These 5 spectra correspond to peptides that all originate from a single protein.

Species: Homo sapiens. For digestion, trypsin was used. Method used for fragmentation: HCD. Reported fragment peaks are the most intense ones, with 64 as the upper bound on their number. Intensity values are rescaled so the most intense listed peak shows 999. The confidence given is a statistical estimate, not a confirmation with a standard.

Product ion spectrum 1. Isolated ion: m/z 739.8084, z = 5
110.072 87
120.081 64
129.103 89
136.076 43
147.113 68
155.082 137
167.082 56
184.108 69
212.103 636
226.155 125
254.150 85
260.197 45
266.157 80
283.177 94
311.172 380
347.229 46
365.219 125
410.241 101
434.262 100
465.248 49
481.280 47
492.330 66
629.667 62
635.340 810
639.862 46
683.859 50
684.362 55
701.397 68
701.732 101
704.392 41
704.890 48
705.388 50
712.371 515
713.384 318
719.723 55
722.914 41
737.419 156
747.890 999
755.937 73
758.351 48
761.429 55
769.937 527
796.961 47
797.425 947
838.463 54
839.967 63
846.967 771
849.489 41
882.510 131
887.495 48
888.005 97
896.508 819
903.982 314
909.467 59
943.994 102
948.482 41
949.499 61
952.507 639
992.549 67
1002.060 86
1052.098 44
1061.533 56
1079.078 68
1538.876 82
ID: HKLLKWWAQSFLPGVPNVVAGFRNPDGFVSSLK
Estimated confidence: almost certain
Peak identities: 747.89 [y14++], 797.43 [y15++], 896.51 [b15++], 635.34 [y18+++], 846.97 [b14++], 952.51 [y18++], 212.10 [internal PN], 769.94 [b12++], 712.37 [y13++], 311.17 [internal VPN], 903.98 [y17++], 737.42 [y7+], 155.08 [internal PG], 943.99 [y18-NH3++], 701.73 [b18+++ isotope], 410.24 [internal VPNV], 434.26 [y4+], 129.10 [y1-H2O+], 110.07 [imm. H], 1002.06 [b17++], 254.15 [internal PGV], 1538.88 [b12+], 184.11 [internal PN-CO], 147.11 [y1+], 1079.08 [y21++], 701.40 [b18+++], 492.33 [b4+], 120.08 [imm. F], 949.50 [y9+], 684.36 [y12++ isotope], 761.43 [b12-NH3++], 719.72 [y21+++], 838.46 [b14-NH3++], 683.86 [y12++], 705.39 [b11-H2O++ 2nd isotope], 465.25 [internal PGVPN], 887.50 [b15-H2O++], 704.89 [b11-H2O++ isotope], 481.28 [internal PNVVA], 639.86 [b10++], 347.23 [y3+], 260.20 [y2+], 704.39 [b11-H2O++]

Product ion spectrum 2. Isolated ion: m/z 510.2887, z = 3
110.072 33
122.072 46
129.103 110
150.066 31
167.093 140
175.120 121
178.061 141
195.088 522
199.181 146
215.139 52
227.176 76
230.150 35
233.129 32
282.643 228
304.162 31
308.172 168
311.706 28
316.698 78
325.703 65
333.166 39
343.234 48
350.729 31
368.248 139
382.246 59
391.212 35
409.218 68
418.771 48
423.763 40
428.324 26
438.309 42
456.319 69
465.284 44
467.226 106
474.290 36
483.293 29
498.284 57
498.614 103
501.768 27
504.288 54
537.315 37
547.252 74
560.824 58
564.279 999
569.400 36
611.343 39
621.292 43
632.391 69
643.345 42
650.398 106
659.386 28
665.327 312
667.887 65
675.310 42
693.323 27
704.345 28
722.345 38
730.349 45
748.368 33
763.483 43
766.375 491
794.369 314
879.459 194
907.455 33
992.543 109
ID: GHLTKLLTTPYER
Estimated confidence: almost certain
Peak identities: 564.28 [y4+], 195.09 [b2+], 766.38 [y6+], 665.33 [y5+], 282.64 [y4++], 879.46 [y7+], 308.17 [b3+], 199.18 [internal LL-CO], 167.09 [a2+], 175.12 [y1+], 992.54 [y8+], 467.23 [y3+], 650.40 [b6+], 316.70 [b6-H2O++], 227.18 [internal LL], 547.25 [y4-NH3+], 456.32 [internal LTKL], 632.39 [b6-H2O+], 409.22 [b4+], 325.70 [b6++], 667.89 [y11++], 382.25 [b7++], 560.82 [y9++], 504.29 [parent-H2O+++], 215.14 [internal LT], 343.23 [internal LTK], 763.48 [b7+], 423.76 [b8-H2O++], 333.17 [y5++], 611.34 [y10++], 537.32 [b5+], 474.29 [b9-H2O++], 391.21 [b4-H2O+], 230.15 [internal TK], 748.37 [y6-H2O+], 110.07 [imm. H], 304.16 [y2+], 483.29 [b9++]

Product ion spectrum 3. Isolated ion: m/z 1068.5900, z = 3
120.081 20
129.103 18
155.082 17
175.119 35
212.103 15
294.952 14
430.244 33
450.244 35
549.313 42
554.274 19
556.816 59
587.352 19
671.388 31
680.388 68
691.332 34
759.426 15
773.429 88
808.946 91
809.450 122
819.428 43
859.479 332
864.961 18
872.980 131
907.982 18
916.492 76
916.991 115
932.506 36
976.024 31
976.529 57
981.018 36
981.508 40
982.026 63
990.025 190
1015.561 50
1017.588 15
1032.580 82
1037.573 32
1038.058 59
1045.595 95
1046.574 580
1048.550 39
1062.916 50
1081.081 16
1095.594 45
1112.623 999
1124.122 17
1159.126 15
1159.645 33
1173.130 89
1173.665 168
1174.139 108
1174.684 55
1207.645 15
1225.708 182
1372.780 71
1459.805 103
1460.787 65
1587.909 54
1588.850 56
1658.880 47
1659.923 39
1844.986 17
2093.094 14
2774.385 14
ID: SFYRHKLLKWWAQSFLPGVPNVVAGFR
Estimated confidence: almost certain
Peak identities: 1112.62 [y11+], 1046.57 [b16++], 859.48 [y8+], 990.03 [b15++], 1225.71 [y12+], 872.98 [b13++], 809.45 [b12++ isotope], 916.99 [b14++ isotope], 1459.81 [y14+], 1045.60 [b8+], 808.95 [b12++], 1173.13 [b19++], 773.43 [b11++], 916.49 [b14++], 1372.78 [y13+], 680.39 [b10++], 556.82 [y11++], 1038.06 [b16-NH3++], 1062.92 [parent-NH3+++], 1015.56 [y10+], 1095.59 [y11-NH3+], 819.43 [b6+], 549.31 [y5+], 981.51 [b15-NH3++], 981.02 [b15-H2O++], 932.51 [b7+], 175.12 [y1+], 450.24 [y4+], 691.33 [b5+], 430.24 [y8++], 1037.57 [b16-H2O++], 671.39 [b10-H2O++], 120.08 [imm. F], 554.27 [b4+], 587.35 [b9++], 907.98 [b14-NH3++], 1844.99 [y17+], 155.08 [internal PG], 212.10 [internal PN]

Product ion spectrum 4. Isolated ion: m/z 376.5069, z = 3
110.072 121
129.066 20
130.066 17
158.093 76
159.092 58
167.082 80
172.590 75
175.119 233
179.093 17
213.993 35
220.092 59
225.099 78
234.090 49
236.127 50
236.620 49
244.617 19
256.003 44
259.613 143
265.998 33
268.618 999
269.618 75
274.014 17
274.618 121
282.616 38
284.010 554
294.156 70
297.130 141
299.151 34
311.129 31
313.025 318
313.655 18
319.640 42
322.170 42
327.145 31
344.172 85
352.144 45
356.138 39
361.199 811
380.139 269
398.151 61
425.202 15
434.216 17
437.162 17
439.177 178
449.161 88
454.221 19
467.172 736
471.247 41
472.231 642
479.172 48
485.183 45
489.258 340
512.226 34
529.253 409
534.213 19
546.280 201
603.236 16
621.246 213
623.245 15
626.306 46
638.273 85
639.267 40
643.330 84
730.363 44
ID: EMHSPGQWR
Estimated confidence: almost certain
Peak identities: 361.20 [y2+], 467.17 [b4-H2O+], 472.23 [y3-NH3+], 529.25 [y4-NH3+], 489.26 [y3+], 380.14 [b3-H2O+], 175.12 [y1+], 621.25 [b6-H2O+], 546.28 [y4+], 110.07 [imm. H], 344.17 [y2-NH3+], 643.33 [y5+], 225.10 [internal HS], 158.09 [y1-NH3+], 172.59 [y2-NH3++], 398.15 [b3+], 159.09 [imm. W], 236.62 [y3-NH3++], 234.09 [b4-H2O++], 626.31 [y5-NH3+], 485.18 [b4+], 730.36 [y6+], 322.17 [y5++], 471.25 [y3-H2O+], 356.14 [internal MHS], 282.62 [b5-H2O++], 311.13 [b6-H2O++], 313.66 [y5-NH3++], 434.22 [y7++]

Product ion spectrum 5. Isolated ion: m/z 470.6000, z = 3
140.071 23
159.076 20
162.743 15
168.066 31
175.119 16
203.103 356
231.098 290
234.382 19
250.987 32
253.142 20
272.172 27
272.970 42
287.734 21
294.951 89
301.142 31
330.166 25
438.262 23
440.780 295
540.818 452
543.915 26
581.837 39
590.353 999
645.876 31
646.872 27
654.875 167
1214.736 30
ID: TEVAEPRNKLPR
Estimated confidence: almost certain
Peak identities: 590.35 [y10++], 540.82 [y9++], 203.10 [a2+], 440.78 [y7++], 231.10 [b2+], 654.88 [y11++], 581.84 [y10-NH3++], 645.88 [y11-H2O++], 272.17 [y2+], 330.17 [b3+], 175.12 [y1+]

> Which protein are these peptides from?
Decapping and exoribonuclease protein (DXO, O77932).

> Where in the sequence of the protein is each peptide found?
TEVAEPRNKLPR (13-24), GHLTKLLTTPYER (133-145), EMHSPGQWR (259-267), SFYRHKLLKWWAQSFLPGVPNVVAGFR (268-294), HKLLKWWAQSFLPGVPNVVAGFRNPDGFVSSLK (272-304).

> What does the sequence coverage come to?
Out of 396 residues, 71; that is 18%.